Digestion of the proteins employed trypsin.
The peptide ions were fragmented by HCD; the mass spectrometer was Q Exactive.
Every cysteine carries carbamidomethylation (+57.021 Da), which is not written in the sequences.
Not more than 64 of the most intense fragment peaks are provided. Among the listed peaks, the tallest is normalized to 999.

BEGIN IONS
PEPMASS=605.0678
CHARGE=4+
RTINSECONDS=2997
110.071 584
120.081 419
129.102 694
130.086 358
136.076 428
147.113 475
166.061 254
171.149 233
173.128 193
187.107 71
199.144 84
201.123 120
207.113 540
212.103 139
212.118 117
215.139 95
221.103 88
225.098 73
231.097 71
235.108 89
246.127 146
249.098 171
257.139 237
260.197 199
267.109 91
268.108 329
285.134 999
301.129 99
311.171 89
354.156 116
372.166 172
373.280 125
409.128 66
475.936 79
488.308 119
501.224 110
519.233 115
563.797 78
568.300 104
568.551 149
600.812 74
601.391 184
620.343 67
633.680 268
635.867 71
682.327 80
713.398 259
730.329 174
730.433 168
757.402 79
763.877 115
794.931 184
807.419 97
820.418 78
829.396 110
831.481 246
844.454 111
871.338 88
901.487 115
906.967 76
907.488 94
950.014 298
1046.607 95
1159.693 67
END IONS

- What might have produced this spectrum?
  FHSFPNVYHELSKTELDILK [firm]

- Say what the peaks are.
  * 147.113 = y1 +K
* 260.197 = y2 +L
* 373.280 = y3 +I
* 488.308 = y4 +D
* 601.391 = y5 +L
* 730.433 = y6 +E
* 831.481 = y7 +T
* 1046.607 = y9 +SK
* 1159.693 = y10 +L
* 713.398 = y12++ +HE
* 475.936 = y12+++
* 794.931 = y13++ +Y
* 901.487 = y15++ +NV
* 950.014 = y16++ +P
* 633.680 = y16+++
* 757.402 = y19+++ +HSF
* 568.300 = y19++++
* 285.134 = b2 +FH
* 372.166 = b3 +S
* 519.233 = b4 +F
* 730.329 = b6 +PN
* 829.396 = b7 +V
* 682.327 = b17+++
* 129.102 = y1-H2O
* 130.086 = y1-NH3
* 635.867 = y11-H2O++
* 354.156 = b3-H2O
* 501.224 = b4-H2O
* 257.139 = a2
* 600.812 = precursor-NH3++++
* 173.128 = internal LS-CO
* 201.123 = internal LS
* 207.113 = internal SF-CO
* 212.103 = internal PN
* 225.098 = internal HS
* 231.097 = internal TE
* 235.108 = internal SF
* 249.098 = internal HE-H2O
* 267.109 = internal HE
* 301.129 = internal YH
* 311.171 = internal PNV
* 110.071 = imm H
* 120.081 = imm F
* 136.076 = imm Y
* 568.551 = y19++++ isotope